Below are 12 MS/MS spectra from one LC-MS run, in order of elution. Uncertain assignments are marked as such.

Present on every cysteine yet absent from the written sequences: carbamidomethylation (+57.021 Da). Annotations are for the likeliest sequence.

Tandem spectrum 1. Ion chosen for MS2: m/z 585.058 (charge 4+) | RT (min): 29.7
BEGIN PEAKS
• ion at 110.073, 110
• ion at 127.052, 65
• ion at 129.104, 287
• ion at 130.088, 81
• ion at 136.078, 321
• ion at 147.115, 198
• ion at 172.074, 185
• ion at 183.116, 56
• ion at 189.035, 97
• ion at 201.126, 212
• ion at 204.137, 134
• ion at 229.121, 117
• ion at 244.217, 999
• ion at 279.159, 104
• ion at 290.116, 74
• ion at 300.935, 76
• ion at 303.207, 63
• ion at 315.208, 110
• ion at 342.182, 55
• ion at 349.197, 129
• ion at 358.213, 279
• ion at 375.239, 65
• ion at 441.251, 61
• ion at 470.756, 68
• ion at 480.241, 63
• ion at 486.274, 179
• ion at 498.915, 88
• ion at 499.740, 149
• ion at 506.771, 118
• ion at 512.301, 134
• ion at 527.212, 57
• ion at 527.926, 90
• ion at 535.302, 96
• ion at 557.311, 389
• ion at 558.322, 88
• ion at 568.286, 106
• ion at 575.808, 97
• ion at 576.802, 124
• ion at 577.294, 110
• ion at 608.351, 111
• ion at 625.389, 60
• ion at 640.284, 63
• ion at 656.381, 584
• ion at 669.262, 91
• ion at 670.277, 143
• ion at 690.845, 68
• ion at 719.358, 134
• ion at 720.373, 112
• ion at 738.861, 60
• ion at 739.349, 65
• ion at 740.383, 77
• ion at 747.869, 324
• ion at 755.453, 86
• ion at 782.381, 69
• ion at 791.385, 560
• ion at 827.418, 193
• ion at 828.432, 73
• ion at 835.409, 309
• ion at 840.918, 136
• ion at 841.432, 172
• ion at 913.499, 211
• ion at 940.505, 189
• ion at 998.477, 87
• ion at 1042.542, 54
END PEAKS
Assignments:
| m/z | ion |
|---|---|
| 147.115 | y1 +K |
| 204.137 | y2 +G |
| 303.207 | y3 +V |
| 608.351 | y6 +TGF |
| 913.499 | y9 +PAH |
| 1042.542 | y10 +E |
| 690.845 | y14²⁺ |
| 719.358 | y15²⁺ +G |
| 747.869 | y16²⁺ +G |
| 498.915 | y16³⁺ |
| 791.385 | y17²⁺ +S |
| 527.926 | y17³⁺ |
| 840.918 | y18²⁺ +V |
| 486.274 | b5 |
| 557.311 | b6 +A |
| 279.159 | b6²⁺ |
| 656.381 | b7 +V |
| 755.453 | b8 +V |
| 129.104 | y1-H2O |
| 130.088 | y1-NH3 |
| 738.861 | y16-H2O²⁺ |
| 739.349 | y16-NH3²⁺ |
| 782.381 | y17-H2O²⁺ |
| 441.251 | b10-H2O²⁺ |
| 172.074 | internal-GN |
| 342.182 | internal-GNVA |
| 110.073 | H immonium |
Candidates:
1. SKGNVAVVSGGGSGHEPAHTGFVGK isolated at M+1 0.99
Explained intensity: 45% | Protein's organism: Carnobacterium divergens | Residues the ladder does not order: S1-V5, G12-H15, P17-H19, T20-F22

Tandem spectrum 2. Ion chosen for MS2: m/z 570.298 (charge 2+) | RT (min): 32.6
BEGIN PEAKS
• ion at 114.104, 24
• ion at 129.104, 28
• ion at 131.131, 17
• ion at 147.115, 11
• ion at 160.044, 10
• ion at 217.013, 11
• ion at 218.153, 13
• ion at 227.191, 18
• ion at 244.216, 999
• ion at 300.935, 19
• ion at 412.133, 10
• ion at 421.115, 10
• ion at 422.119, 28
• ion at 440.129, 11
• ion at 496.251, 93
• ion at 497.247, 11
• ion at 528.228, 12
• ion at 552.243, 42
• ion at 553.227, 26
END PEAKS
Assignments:
| m/z | ion |
|---|---|
| 147.115 | y1 +K |
| 218.153 | y2 +A |
| 129.104 | y1-H2O |
Candidates:
1. KDSFTLNDAK isolated at M+1 0.45
2. something unlisted 0.55

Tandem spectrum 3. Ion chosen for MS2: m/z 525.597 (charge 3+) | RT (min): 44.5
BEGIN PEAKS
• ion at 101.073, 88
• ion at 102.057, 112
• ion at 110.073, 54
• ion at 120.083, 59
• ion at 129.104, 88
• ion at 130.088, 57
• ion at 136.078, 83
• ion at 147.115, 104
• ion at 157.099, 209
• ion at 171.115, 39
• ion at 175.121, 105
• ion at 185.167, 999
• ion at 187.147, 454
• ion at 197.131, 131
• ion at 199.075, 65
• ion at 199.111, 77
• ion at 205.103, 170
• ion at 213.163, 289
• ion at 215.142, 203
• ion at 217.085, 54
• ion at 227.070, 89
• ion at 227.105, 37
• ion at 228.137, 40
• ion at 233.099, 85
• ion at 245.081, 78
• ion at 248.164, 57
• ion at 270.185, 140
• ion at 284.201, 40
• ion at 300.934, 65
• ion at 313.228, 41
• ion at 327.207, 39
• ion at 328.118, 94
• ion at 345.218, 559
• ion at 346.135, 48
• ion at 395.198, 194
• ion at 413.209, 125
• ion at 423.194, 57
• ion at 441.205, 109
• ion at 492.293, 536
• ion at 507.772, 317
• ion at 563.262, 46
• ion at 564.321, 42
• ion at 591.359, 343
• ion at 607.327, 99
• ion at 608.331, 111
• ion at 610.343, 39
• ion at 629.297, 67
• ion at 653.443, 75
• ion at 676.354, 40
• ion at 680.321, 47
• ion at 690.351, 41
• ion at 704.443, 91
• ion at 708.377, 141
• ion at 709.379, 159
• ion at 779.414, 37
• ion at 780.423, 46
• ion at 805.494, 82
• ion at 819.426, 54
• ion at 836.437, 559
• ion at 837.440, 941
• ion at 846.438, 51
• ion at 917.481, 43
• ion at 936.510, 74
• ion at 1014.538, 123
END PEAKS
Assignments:
| m/z | ion |
|---|---|
| 175.121 | y1 +R |
| 676.354 | y5 |
| 629.297 | y10²⁺ |
| 215.142 | b2 +TL |
| 197.131 | b2-H2O |
| 187.147 | a2 |
| 101.073 | Q immonium |
| 102.057 | E immonium |
| 110.073 | H immonium |
Candidates:
1. TLTPEMSHLMQER isolated at M+2 0.65
2. something unlisted 0.35

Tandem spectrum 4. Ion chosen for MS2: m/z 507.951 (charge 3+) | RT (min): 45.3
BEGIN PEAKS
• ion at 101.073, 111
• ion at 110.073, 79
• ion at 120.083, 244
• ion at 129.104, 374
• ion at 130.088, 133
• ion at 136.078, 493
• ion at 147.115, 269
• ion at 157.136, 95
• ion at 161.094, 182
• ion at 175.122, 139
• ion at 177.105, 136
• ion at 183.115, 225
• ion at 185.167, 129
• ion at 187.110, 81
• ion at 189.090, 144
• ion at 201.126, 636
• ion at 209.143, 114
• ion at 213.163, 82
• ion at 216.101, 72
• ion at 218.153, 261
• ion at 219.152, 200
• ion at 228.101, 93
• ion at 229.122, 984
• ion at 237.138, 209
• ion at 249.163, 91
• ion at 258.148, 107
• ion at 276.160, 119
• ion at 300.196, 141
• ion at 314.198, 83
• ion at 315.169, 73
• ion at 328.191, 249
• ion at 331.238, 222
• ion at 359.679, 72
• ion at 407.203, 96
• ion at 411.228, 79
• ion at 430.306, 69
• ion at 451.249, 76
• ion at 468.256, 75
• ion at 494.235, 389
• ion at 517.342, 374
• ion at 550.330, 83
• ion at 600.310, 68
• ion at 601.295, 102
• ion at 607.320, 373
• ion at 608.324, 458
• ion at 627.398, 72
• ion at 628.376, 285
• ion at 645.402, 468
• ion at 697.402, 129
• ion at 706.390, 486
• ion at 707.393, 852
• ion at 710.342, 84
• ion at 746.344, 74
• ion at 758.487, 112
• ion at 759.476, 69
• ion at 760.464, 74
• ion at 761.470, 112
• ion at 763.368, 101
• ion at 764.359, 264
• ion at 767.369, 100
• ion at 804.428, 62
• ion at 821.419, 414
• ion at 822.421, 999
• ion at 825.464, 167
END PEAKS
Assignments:
| m/z | ion |
|---|---|
| 147.115 | y1 +K |
| 218.153 | y2 +A |
| 331.238 | y3 +L |
| 430.306 | y4 +V |
| 517.342 | y5 +S |
| 645.402 | y6 +Q |
| 758.487 | y7 +I |
| 601.295 | b5 |
| 764.359 | b6 +Y |
| 129.104 | y1-H2O |
| 130.088 | y1-NH3 |
| 201.126 | y2-NH3 |
| 627.398 | y6-H2O |
| 628.376 | y6-NH3 |
| 314.198 | y6-H2O²⁺ |
| 746.344 | b6-H2O |
| 300.196 | internal-SVL |
| 315.169 | internal-QSV |
| 101.073 | Q immonium |
| 136.078 | Y immonium |
Candidates:
1. LKDN[Deamidated]EYIQSVLAK 0.90
Explained intensity: 33% | Protein's organism: Carnobacterium divergens | Residues the ladder does not order: L1-E5

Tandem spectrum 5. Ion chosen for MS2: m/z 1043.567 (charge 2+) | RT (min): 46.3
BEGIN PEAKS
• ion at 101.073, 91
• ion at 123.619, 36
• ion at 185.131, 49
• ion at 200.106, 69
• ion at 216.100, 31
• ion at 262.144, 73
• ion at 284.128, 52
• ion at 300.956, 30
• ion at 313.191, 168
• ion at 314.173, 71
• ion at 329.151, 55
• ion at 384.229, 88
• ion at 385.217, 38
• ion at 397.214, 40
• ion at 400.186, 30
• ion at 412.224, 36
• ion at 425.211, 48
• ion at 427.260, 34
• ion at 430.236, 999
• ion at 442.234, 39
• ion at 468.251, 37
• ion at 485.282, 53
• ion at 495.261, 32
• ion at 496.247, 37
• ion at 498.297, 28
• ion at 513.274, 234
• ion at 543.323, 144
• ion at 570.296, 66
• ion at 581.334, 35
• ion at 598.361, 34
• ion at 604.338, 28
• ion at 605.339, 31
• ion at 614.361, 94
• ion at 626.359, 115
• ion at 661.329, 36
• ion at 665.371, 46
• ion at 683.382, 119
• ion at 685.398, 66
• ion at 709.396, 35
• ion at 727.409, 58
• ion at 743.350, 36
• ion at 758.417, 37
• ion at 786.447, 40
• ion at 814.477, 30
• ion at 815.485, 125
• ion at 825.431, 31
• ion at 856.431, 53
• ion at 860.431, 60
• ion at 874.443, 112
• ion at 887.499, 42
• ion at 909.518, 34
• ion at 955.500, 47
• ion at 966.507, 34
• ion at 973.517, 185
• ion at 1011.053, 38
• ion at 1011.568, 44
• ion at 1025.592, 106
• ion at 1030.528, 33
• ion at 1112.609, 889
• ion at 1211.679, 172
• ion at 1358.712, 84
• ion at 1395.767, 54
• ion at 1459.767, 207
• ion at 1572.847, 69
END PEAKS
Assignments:
| m/z | ion |
|---|---|
| 262.144 | y2 +DK |
| 430.236 | y4 +PA |
| 543.323 | y5 +L |
| 614.361 | y6 +A |
| 685.398 | y7 +A |
| 786.447 | y8 +T |
| 887.499 | y9 +T |
| 1112.609 | y11 +PQ |
| 1211.679 | y12 +V |
| 1358.712 | y13 +M[Oxidation] |
| 1459.767 | y14 +T |
| 1572.847 | y15 +I |
| 185.131 | b2 +LA |
| 313.191 | b3 +Q |
| 384.229 | b4 +A |
| 513.274 | b5 +E |
| 626.359 | b6 +I |
| 727.409 | b7 +T |
| 874.443 | b8 +M[Oxidation] |
| 973.517 | b9 +V |
| 412.224 | y4-H2O |
| 1395.767 | y14-CH4SO |
| 495.261 | b5-H2O |
| 496.247 | b5-NH3 |
| 709.396 | b7-H2O |
| 856.431 | b8-H2O |
| 909.518 | b9-CH4SO |
| 955.500 | b9-H2O |
| 485.282 | a5 |
| 598.361 | a6 |
| 200.106 | internal-AQ |
| 284.128 | internal-PAD |
| 314.173 | internal-AEI |
| 329.151 | internal-QAE |
| 397.214 | internal-LPAD |
| 400.186 | internal-AQAE |
| 442.234 | internal-QAEI |
| 570.296 | internal-PQTTAA |
| 101.073 | Q immonium |
Candidates:
1. LAQAEITM[Oxidation]VPQTTAALPADK isolated at M+1 0.99
Explained intensity: 81% | Protein's organism: Carnobacterium divergens | Residues the ladder does not order: L1-A2, P10-Q11, P17-A18, D19-K20

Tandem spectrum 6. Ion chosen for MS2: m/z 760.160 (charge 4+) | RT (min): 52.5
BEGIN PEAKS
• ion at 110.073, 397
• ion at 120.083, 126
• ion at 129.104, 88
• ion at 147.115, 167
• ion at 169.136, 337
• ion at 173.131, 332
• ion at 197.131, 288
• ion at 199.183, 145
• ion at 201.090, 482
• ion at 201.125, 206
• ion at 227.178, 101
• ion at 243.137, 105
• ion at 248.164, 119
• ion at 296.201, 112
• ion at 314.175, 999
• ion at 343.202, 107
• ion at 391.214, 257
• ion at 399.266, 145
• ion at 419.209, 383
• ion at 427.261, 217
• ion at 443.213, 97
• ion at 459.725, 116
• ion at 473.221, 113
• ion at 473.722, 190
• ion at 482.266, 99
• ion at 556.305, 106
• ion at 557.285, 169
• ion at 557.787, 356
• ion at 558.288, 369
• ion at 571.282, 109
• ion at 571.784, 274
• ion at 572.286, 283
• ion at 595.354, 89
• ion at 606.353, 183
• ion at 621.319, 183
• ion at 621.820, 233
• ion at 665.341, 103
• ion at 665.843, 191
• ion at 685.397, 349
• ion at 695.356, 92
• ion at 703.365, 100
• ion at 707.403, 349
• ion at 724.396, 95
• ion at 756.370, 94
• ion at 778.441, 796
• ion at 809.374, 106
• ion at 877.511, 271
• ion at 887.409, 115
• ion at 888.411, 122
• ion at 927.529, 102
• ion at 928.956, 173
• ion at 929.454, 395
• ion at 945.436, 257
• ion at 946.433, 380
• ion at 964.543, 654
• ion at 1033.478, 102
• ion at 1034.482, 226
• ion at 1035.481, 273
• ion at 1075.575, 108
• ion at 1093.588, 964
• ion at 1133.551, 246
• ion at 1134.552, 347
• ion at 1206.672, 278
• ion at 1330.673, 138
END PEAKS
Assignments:
| m/z | ion |
|---|---|
| 147.115 | y1 +K |
| 685.397 | y6 |
| 343.202 | y6²⁺ |
| 927.529 | y8 +EL |
| 201.125 | b2 +SL |
| 129.104 | y1-H2O |
| 296.201 | b3-H2O |
| 173.131 | a2 |
| 110.073 | H immonium |
Candidates:
1. SLLDNSPQIAHKYEGDQLVELPVENVK isolated at M+2 0.55
2. something unlisted 0.45

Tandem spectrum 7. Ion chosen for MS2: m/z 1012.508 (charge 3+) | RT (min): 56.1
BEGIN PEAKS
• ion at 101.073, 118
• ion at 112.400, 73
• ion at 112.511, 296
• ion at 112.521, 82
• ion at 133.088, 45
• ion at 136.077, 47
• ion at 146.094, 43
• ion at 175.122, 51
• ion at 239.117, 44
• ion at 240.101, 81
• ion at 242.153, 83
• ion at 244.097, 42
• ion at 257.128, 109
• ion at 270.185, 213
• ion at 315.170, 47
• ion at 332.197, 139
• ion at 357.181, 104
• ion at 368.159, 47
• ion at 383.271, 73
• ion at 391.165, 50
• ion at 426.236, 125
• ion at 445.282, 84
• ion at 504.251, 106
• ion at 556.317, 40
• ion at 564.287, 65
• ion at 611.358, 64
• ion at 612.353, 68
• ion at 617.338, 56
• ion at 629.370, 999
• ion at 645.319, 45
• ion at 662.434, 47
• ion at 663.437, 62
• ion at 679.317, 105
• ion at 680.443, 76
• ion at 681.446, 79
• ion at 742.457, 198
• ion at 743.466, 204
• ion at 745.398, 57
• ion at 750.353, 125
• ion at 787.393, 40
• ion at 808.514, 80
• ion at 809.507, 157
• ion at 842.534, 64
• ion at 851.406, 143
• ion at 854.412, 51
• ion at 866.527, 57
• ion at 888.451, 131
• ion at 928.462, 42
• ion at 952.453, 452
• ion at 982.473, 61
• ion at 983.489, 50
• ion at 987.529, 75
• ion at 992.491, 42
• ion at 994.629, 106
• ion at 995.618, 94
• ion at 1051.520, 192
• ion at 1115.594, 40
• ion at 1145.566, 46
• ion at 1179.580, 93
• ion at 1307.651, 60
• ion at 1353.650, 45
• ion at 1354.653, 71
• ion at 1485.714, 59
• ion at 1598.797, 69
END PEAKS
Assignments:
| m/z | ion |
|---|---|
| 175.122 | y1 +R |
| 564.287 | y4 +EM[Oxidation]L |
| 679.317 | y5 +D |
| 750.353 | y6 +A |
| 851.406 | y7 +T |
| 952.453 | y8 +T |
| 1051.520 | y9 +V |
| 1179.580 | y10 +Q |
| 1307.651 | y11 +Q |
| 357.181 | b3 +IDQ |
| 504.251 | b4 +F |
| 617.338 | b5 +L |
| 745.398 | b6 +Q |
| 1485.714 | b12 |
| 1598.797 | b13 +L |
| 888.451 | y8-CH4SO |
| 987.529 | y9-CH4SO |
| 645.319 | y11-H2O²⁺ |
| 983.489 | b16-NH3²⁺ |
| 391.165 | internal-DQF |
| 101.073 | Q immonium |
| 136.077 | Y immonium |
Candidates:
1. IDQFLQPHEVDYLQQQVTTADEM[Oxidation]LR isolated at M+2 0.55
2. IDQFLQPHEVDYLQ[Deamidated]QQVTTADEM[Oxidation]LR isolated at M+1 0.40
Protein's organism: Carnobacterium divergens

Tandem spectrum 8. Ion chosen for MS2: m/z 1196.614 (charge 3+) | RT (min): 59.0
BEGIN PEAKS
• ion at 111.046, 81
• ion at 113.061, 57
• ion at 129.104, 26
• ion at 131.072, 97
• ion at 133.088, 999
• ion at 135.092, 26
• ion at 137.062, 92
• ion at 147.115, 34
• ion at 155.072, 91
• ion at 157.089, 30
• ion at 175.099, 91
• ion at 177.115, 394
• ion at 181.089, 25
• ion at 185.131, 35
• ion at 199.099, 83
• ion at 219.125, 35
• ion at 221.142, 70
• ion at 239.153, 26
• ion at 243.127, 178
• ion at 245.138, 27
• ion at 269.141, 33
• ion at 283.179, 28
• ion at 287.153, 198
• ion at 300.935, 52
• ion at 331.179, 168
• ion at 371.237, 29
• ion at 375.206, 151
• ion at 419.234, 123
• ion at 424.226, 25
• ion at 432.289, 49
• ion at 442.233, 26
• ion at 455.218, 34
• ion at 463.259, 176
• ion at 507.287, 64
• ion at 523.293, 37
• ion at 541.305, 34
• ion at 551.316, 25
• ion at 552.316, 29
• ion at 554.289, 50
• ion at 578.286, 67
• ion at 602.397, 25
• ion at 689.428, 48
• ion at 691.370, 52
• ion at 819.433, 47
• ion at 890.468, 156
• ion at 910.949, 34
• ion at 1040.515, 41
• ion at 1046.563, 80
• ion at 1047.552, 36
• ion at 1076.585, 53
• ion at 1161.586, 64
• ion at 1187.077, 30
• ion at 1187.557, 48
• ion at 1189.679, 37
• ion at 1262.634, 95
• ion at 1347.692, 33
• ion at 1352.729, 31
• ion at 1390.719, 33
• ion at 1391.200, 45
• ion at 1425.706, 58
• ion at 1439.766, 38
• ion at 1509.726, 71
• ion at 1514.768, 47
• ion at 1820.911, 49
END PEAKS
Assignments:
| m/z | ion |
|---|---|
| 147.115 | y1 +K |
| 463.259 | y5 |
| 578.286 | y6 +D |
| 691.370 | y7 +L |
| 819.433 | y8 +Q |
| 890.468 | y9 +A |
| 1046.563 | y11 +GV |
| 1161.586 | y12 +D |
| 1262.634 | y13 +T |
| 1425.706 | y14 +Y |
| 1390.719 | y27²⁺ |
| 1514.768 | y29²⁺ +TF |
| 185.131 | b2 +LA |
| 129.104 | y1-H2O |
| 1820.911 | y18-NH3 |
| 910.949 | y18-NH3²⁺ |
| 442.233 | b5-H2O |
| 541.305 | b6-H2O |
Candidates:
1. LASSTVTFSEGAEKLEVGLNQYTDGVAQLDSGATK isolated at M+1 0.85
2. LASSTVTFSEGAEKLEVGLN[Deamidated]QYTDGVAQLDSGATK 0.05
Explained intensity: 22% | Protein's organism: Carnobacterium divergens | Residues the ladder does not order: L1-A2, S3-V6, T7-F8, S9-Q21, G25-V26, S31-T34

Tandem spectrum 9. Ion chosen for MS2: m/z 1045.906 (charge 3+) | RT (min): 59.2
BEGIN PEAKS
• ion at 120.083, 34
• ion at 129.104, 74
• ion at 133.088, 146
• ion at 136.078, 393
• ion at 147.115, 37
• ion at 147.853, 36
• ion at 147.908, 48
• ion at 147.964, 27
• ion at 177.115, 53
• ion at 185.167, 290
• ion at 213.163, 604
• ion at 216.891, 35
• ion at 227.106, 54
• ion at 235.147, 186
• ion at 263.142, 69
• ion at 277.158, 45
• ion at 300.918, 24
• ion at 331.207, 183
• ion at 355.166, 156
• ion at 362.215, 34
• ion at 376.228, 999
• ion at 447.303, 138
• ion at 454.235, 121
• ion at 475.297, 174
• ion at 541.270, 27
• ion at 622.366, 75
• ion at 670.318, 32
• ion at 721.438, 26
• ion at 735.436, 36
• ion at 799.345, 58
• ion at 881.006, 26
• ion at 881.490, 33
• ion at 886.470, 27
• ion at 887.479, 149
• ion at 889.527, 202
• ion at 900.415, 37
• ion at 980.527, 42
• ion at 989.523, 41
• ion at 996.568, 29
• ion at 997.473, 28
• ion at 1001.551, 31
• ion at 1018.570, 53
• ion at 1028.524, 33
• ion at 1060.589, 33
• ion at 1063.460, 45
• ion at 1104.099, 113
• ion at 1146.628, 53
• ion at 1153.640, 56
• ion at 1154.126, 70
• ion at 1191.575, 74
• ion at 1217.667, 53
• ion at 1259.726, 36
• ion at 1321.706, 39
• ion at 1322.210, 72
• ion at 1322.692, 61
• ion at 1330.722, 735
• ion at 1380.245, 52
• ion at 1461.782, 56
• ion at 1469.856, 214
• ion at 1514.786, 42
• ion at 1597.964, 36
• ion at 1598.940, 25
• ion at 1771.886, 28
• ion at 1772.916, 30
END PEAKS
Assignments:
| m/z | ion |
|---|---|
| 147.115 | y1 +K |
| 622.366 | y5 |
| 721.438 | y6 +V |
| 889.527 | y8 +PA |
| 1018.570 | y9 +E |
| 1146.628 | y10 +Q |
| 1259.726 | y11 +L |
| 1469.856 | y13 +PL |
| 735.436 | y13²⁺ |
| 1597.964 | y14 +K |
| 881.006 | y15²⁺ +Y |
| 1060.589 | y18²⁺ +EET |
| 1104.099 | y19²⁺ +S |
| 1153.640 | y20²⁺ +V |
| 1217.667 | y21²⁺ +Q |
| 1380.245 | y24²⁺ +VPE |
| 1461.782 | y25²⁺ +Y |
| 213.163 | b2 +VL |
| 376.228 | b3 +Y |
| 475.297 | b4 +V |
| 1330.722 | b23²⁺ |
| 129.104 | y1-H2O |
| 1001.551 | y9-NH3 |
| 1321.706 | b23-H2O²⁺ |
| 1322.210 | b23-NH3²⁺ |
| 185.167 | a2 |
| 447.303 | a4 |
| 227.106 | internal-PE |
| 235.147 | internal-YV-CO |
| 263.142 | internal-YV |
| 277.158 | internal-LY |
| 355.166 | internal-PEQ |
| 454.235 | internal-VPEQ |
| 541.270 | internal-PEQVS |
| 670.318 | internal-PEQVSE |
| 120.083 | F immonium |
| 136.078 | Y immonium |
Candidates:
1. VLYVPEQVSEETYKPLLQEPAVFNTLK isolated at M+1 0.99
Explained intensity: 79% | Residues the ladder does not order: V1-L2, P5-E6, E10-T12, P15-L16, P20-A21, N24-L26

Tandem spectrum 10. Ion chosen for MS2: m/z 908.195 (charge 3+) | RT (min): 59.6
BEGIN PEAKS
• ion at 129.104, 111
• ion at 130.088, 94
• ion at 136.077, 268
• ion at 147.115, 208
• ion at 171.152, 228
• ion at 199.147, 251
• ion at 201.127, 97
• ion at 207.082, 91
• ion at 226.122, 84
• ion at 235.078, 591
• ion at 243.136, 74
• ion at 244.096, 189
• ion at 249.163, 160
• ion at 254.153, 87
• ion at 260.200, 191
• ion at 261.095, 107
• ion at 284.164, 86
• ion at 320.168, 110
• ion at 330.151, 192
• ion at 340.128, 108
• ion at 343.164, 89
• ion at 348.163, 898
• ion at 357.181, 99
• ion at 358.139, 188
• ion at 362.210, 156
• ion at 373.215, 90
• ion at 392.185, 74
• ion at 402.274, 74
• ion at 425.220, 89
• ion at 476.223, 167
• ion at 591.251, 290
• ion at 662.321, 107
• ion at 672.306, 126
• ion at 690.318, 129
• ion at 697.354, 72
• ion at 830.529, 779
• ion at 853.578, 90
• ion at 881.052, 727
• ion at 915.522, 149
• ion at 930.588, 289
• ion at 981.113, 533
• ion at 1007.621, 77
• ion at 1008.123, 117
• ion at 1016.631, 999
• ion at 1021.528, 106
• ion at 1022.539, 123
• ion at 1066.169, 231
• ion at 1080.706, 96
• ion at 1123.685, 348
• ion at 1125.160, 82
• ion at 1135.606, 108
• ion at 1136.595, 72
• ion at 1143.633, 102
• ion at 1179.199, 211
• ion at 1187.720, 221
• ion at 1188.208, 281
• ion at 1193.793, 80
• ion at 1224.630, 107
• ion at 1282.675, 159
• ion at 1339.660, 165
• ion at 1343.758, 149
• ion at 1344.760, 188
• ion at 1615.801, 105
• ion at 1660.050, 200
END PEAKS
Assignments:
| m/z | ion |
|---|---|
| 147.115 | y1 +K |
| 260.200 | y2 +I |
| 402.274 | y4 +AA |
| 853.578 | y8 |
| 1080.706 | y10 +NI |
| 1193.793 | y11 +I |
| 1660.050 | y15 |
| 830.529 | y15²⁺ |
| 881.052 | y16²⁺ +T |
| 930.588 | y17²⁺ +V |
| 981.113 | y18²⁺ +T |
| 1016.631 | y19²⁺ +A |
| 1066.169 | y20²⁺ +V |
| 1123.685 | y21²⁺ +D |
| 1187.720 | y22²⁺ +Q |
| 235.078 | b2 +M[Oxidation]S |
| 348.163 | b3 +I |
| 476.223 | b4 +Q |
| 591.251 | b5 +D |
| 690.318 | b6 +V |
| 129.104 | y1-H2O |
| 130.088 | y1-NH3 |
| 1007.621 | y19-H2O²⁺ |
| 1008.123 | y19-NH3²⁺ |
| 1179.199 | y22-NH3²⁺ |
| 284.164 | b3-CH4SO |
| 330.151 | b3-H2O |
| 672.306 | b6-H2O |
| 207.082 | a2 |
| 320.168 | a3 |
| 171.152 | internal-VV-CO |
| 199.147 | internal-VV |
| 201.127 | internal-SI |
| 226.122 | internal-PQ |
| 244.096 | internal-QD |
| 343.164 | internal-QDV |
| 357.181 | internal-IQD |
| 373.215 | internal-ATVT |
Candidates:
1. M[Oxidation]SIQDVATVTPQQLINIRPVVAAIK isolated at M+1 0.99
Explained intensity: 74% | Residues the ladder does not order: M1-S2, P11-L14, N16-I17, R18-V21

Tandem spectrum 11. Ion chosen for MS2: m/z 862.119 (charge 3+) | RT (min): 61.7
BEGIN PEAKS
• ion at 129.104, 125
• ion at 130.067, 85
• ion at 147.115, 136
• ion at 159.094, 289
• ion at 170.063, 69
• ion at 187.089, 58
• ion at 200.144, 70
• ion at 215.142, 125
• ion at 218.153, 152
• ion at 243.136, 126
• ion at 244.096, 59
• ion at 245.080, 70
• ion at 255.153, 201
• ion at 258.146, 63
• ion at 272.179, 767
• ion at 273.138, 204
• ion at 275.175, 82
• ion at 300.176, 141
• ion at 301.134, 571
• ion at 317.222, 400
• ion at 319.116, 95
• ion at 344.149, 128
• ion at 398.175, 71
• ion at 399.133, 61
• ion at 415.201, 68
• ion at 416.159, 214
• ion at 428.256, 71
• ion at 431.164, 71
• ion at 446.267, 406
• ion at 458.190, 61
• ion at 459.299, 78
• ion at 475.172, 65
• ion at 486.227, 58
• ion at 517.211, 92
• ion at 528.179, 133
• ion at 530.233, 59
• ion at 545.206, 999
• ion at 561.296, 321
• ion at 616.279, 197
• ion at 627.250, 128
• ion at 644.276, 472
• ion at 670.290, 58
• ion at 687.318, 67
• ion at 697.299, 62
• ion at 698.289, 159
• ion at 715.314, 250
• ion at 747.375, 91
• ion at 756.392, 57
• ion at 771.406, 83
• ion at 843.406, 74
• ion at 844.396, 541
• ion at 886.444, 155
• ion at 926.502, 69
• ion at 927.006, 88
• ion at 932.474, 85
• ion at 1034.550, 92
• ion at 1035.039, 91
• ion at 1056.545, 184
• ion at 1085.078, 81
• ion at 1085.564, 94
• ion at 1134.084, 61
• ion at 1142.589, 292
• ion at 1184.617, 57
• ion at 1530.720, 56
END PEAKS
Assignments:
| m/z | ion |
|---|---|
| 147.115 | y1 +K |
| 275.175 | y2 +Q |
| 459.299 | y4 +AI |
| 932.474 | y9 |
| 756.392 | y14²⁺ |
| 926.502 | y17²⁺ +LQV |
| 1034.550 | y19²⁺ +SE |
| 1085.078 | y20²⁺ +T |
| 1142.589 | y21²⁺ +D |
| 300.176 | b2 +WI |
| 415.201 | b3 +D |
| 129.104 | y1-H2O |
| 258.146 | y2-NH3 |
| 747.375 | y14-H2O²⁺ |
| 1134.084 | y21-NH3²⁺ |
| 272.179 | a2 |
| 159.094 | W immonium |
| 927.006 | y17²⁺+i |
Candidates:
1. WIDTSELQVIESHLTGEADAIQK isolated at M+1 0.90
Explained intensity: 25% | Protein's organism: Carnobacterium divergens | Residues the ladder does not order: W1-I2, S5-E6, L7-V9, I10-L14, T15-D19, A20-I21

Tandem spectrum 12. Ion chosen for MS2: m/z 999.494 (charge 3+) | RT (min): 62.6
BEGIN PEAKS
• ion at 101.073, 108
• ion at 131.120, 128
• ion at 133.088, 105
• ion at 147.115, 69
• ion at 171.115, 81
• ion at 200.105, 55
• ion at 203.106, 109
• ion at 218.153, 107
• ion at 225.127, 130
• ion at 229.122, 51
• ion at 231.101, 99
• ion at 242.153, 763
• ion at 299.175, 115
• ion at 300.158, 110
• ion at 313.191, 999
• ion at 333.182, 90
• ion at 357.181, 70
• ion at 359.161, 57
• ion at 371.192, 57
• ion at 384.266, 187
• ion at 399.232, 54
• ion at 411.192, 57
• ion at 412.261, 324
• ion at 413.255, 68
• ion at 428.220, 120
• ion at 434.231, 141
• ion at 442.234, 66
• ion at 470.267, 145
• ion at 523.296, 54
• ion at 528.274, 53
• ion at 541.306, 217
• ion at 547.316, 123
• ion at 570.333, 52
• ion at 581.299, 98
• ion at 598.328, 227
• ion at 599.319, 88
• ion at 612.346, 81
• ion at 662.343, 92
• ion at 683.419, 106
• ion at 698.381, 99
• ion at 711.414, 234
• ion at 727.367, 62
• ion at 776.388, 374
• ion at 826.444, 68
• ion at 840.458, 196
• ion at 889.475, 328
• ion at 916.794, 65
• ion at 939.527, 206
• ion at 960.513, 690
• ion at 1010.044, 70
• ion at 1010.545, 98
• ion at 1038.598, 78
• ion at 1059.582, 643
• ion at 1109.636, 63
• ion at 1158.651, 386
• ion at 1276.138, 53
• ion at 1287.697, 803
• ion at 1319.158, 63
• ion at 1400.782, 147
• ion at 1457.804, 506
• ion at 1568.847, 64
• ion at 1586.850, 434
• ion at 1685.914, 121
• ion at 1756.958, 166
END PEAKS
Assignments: none
Candidates: not identified

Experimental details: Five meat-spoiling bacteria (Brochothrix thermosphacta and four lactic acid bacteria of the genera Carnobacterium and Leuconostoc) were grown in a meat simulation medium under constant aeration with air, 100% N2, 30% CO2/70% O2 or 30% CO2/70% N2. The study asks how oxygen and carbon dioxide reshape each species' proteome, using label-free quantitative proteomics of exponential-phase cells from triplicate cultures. Experimental condition: material: bacterial cells; medium: meat simulation medium; time: exponential growth phase. Digestion: trypsin. Instrument and fragmentation method: Q Exactive HF-X, HCD.